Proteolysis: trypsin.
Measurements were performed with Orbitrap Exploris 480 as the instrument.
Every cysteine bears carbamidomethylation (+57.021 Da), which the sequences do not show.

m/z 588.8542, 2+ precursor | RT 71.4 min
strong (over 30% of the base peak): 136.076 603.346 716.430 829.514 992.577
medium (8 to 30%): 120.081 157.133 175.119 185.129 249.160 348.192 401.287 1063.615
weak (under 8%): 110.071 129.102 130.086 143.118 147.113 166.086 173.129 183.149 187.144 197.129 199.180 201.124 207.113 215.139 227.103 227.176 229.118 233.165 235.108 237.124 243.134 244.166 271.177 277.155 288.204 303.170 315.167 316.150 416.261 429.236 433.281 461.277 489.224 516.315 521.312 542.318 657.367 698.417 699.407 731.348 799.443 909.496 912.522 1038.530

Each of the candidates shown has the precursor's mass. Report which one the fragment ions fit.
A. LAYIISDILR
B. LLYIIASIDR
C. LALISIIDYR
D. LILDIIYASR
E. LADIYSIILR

Answer: A
Matched b and y ions by option: 12 for A, 3 for B, 4 for C, 3 for D and 6 for E.

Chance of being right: 99%
Peak labels: 136.076 = imm(Y), 157.133 = a2, 173.129 = internal IS-CO, 175.119 = y1, 185.129 = b2, 199.180 = internal II-CO, 201.124 = internal IS, 207.113 = internal AY-CO, 227.176 = internal II, 229.118 = internal DI, 235.108 = internal AY, 249.160 = internal YI-CO, 271.177 = y2-NH3, 277.155 = internal YI, 288.204 = y2, 316.150 = internal ISD, 348.192 = b3, 401.287 = y3, 429.236 = internal IISD, 433.281 = a4, 461.277 = b4, 516.315 = y4, 603.346 = y5, 698.417 = y6-H2O, 699.407 = y6-NH3, 716.430 = y6, 829.514 = y7, 992.577 = y8, 1063.615 = y9